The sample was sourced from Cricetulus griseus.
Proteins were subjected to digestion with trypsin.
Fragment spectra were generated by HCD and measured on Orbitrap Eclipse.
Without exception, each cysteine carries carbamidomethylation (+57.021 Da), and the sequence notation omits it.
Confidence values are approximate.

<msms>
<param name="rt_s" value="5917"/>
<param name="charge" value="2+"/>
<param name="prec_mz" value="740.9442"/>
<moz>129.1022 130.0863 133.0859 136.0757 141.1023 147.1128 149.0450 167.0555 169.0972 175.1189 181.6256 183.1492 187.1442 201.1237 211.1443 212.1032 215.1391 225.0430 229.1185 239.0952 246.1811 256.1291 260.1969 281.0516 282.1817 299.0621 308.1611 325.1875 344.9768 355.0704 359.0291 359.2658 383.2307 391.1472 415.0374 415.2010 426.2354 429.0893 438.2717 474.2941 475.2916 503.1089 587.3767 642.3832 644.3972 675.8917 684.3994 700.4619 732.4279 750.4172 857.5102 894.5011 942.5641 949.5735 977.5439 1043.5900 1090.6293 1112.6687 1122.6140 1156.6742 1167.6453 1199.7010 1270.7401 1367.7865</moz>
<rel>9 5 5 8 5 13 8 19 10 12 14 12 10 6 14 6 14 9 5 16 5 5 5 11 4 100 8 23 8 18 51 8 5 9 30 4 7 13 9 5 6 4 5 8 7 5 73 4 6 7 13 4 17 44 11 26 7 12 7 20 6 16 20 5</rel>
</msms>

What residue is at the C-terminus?
It is lysine (K).

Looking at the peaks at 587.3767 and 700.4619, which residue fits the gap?
With a residue mass of 113.0841, leucine or isoleucine (L/I) matches the gap of 113.0852.

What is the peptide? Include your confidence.
IPASGINQILDLVK - secure

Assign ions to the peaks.
129.1022 is y1-H2O, 130.0863 is y1-NH3, 147.1128 is y1, 183.1492 is a2, 211.1443 is b2, 246.1811 is y2, 256.1291 is internal PAS, 282.1817 is b3, 359.2658 is y3, 426.2354 is b5, 474.2941 is y4, 587.3767 is y5, 675.8917 is y13-NH3²⁺, 684.3994 is y13²⁺, 700.4619 is y6, 732.4279 is prec-NH3²⁺, 894.5011 is b9, 942.5641 is y8, 1112.6687 is y10, 1122.6140 is b11, 1199.7010 is y11, 1270.7401 is y12, 1367.7865 is y13
Likely interfering peptide: NPILWNVADVVIK, 2+, precursor 740.93. Ions: 212.1032 is b2, 260.1969 is y2, 325.1875 is b3, 438.2717 is b4, 644.3972 is y6, 857.5102 is y8, 1043.5900 is y9, 1156.6742 is y10